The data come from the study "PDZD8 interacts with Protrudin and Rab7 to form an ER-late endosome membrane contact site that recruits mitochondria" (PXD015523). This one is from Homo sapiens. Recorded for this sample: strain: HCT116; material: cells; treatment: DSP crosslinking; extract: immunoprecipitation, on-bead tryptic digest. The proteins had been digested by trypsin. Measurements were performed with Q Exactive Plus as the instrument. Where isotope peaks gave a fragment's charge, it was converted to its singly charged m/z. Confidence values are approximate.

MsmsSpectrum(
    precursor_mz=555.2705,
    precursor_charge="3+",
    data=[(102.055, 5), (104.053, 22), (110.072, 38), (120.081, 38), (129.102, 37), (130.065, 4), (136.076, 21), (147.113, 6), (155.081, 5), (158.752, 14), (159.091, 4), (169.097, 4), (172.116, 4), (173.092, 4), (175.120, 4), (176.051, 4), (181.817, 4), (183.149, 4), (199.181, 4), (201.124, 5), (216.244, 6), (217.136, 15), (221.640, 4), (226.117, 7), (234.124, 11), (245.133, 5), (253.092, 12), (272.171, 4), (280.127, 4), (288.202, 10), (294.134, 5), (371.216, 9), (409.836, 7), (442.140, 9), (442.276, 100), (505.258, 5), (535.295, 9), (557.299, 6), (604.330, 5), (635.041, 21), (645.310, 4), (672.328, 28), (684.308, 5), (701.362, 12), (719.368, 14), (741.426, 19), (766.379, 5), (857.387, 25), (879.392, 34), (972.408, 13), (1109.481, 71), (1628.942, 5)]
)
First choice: MLEKDDFLDDPGLR
Confidence: confident, 99%
Elemental formula: C72H114N18O25S; Calculated monoisotopic mass: 1662.7923 Da; Share of listed intensity explained: 38%; Protein's organism: Homo sapiens; Observed mass: 1662.790 Da; Order not fixed by the main ion series: M1-L2, E3-F7, P11-G12
Peak assignments: 442.28 y(4), 120.08 immonium F, 879.39 b(7), 672.33 y(6), 104.05 immonium M, 217.14 a(2), 288.20 y(2), 557.30 y(5), 245.13 b(2), 102.06 immonium E, 175.12 y(1), 221.64 y(4)^2+